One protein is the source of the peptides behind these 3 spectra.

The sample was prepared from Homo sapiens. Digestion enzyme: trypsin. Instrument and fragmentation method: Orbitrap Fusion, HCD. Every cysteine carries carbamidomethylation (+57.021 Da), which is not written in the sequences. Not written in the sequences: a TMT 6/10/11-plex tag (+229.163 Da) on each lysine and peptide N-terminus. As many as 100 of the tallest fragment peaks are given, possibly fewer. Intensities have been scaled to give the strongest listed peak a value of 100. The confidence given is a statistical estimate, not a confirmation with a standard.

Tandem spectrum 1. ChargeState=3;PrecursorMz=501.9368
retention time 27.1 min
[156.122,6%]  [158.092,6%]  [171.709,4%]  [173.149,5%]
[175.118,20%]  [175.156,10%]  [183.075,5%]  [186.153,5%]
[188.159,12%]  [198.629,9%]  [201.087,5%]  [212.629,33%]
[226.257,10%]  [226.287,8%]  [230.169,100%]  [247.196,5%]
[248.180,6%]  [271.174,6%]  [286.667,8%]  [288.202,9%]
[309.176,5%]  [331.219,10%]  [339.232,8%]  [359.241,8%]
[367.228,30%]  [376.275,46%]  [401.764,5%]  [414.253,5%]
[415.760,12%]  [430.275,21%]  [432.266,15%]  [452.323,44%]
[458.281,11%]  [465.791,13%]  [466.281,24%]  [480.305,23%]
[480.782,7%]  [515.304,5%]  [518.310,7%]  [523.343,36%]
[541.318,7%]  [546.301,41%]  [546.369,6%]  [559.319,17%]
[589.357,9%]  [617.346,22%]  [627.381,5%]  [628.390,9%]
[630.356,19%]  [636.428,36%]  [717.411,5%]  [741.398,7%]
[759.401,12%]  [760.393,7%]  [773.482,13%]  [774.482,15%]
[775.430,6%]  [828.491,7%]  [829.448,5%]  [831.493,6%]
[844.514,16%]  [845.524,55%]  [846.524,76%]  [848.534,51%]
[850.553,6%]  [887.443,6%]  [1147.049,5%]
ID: TTNAQEAEAAIR [99%]
Peak assignments: intact tag 230.169, b(3) 546.301, b(4) 617.346, y(4) 430.275, y(1) 175.118, y(6) 630.356, y(5) 559.319, b(2) 432.266, y(7) 759.401, b(1) 331.219, y(2) 288.202, y(3) 359.241, y(7)-H2O 741.398, a(3) 518.310, y(5)-H2O 541.318, y(1)-NH3 158.092, y(2)-NH3 271.174, y(8) 887.443, b(2)-H2O 414.253

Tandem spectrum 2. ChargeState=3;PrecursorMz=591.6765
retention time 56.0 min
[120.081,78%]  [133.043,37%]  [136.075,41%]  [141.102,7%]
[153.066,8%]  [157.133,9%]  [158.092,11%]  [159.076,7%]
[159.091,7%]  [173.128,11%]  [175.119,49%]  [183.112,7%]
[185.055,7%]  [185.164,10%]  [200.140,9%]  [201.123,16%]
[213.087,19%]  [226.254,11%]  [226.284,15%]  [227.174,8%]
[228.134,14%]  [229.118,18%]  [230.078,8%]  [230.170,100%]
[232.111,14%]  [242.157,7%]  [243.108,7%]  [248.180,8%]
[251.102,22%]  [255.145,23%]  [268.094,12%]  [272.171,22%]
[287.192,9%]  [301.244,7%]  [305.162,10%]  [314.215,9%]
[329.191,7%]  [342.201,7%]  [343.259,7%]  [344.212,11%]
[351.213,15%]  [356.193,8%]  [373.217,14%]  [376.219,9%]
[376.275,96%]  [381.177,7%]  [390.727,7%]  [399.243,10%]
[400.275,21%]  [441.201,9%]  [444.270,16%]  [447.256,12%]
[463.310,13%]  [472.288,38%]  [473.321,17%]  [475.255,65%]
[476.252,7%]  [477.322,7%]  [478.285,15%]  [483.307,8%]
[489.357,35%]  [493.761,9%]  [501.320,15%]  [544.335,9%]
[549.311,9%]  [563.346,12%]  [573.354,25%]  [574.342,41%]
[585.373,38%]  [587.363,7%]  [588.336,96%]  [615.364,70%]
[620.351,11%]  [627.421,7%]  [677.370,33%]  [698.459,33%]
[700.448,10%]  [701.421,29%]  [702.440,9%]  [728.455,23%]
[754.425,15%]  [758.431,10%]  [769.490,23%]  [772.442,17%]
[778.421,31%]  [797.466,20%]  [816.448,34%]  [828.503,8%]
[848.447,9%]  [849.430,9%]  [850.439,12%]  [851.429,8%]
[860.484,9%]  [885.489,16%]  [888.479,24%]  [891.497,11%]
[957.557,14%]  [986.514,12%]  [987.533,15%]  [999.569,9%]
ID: GGMLLDSTALLVTPR [99%]
Peak assignments: intact tag 230.170, b(4) 588.336, b(3) 475.255, y(1) 175.119, y(5) 585.373, y(4) 472.288, b(6) 816.448, y(6) 698.459, b(5) 701.421, y(2)-NH3 255.145, y(7) 769.490, y(2) 272.171, y(3) 373.217, y(4)-NH3^2 228.134, y(9) 957.557, b(8)-H2O 986.514, a(3) 447.256, b(2) 344.212, y(1)-NH3 158.092, b(1) 287.192, y(3)-NH3 356.193, internal LLD 342.201

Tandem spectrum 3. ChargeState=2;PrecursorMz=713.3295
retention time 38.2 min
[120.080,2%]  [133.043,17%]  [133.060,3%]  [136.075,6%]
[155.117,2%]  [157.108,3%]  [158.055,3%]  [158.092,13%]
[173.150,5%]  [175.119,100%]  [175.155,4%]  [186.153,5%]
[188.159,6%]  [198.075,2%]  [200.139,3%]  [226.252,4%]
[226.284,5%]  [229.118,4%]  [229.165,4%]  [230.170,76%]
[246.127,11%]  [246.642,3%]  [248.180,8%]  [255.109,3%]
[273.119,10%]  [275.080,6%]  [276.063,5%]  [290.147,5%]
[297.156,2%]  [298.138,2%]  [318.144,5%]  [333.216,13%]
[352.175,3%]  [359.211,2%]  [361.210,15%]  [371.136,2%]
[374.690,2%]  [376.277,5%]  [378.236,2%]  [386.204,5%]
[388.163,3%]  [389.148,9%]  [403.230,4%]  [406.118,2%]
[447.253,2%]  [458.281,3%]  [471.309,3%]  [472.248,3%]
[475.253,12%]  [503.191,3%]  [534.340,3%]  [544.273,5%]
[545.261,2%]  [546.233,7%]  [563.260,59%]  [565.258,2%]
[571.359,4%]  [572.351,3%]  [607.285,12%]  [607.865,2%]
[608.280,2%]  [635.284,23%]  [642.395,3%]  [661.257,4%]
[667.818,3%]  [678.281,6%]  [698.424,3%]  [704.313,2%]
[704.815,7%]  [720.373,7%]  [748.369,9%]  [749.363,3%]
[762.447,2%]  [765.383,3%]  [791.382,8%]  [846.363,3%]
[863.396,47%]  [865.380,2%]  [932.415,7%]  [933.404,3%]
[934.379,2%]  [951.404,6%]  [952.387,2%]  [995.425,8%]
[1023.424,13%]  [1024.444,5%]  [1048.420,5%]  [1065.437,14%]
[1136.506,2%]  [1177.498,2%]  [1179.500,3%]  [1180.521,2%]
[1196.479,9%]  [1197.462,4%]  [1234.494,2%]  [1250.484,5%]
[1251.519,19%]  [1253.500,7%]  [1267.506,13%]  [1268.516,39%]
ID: MNCLDCLDR [99%]
Peak assignments: y(1) 175.119, intact tag 230.170, y(4) 563.260, b(5) 863.396, b(3) 635.284, immonium C(cam) 133.043, b(1) 361.210, y(8) 1065.437, a(1) 333.216, b(6) 1023.424, y(1)-NH3 158.092, b(2) 475.253, a(3) 607.285, y(2)-NH3 273.119, internal CLD 389.148, b(4) 748.369, a(6) 995.425, parent-NH3^2 704.815, a(4) 720.373, y(4)-NH3 546.233, internal NC 275.080, y(7) 951.404, y(5) 678.281, y(8)-NH3 1048.420, internal DC 276.063, y(2) 290.147, y(3)-NH3 386.204, y(3) 403.230, internal LD 229.118, y(5)-NH3 661.257, internal NCLD 503.191, y(1)-H2O 157.108, internal NCL 388.163, b(5)-NH3 846.363, y(7)-NH3 934.379, b(7) 1136.506, b(8)-NH3 1234.494, parent-H2O^2 704.313, a(2) 447.253

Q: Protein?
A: Synaptojanin-2 (SYNJ2, O15056).

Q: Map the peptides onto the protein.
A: MNCLDCLDR (384-392), GGMLLDSTALLVTPR (498-512), TTNAQEAEAAIR (1170-1181).

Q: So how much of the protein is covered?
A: In residues: 36 of 1496, or 2%.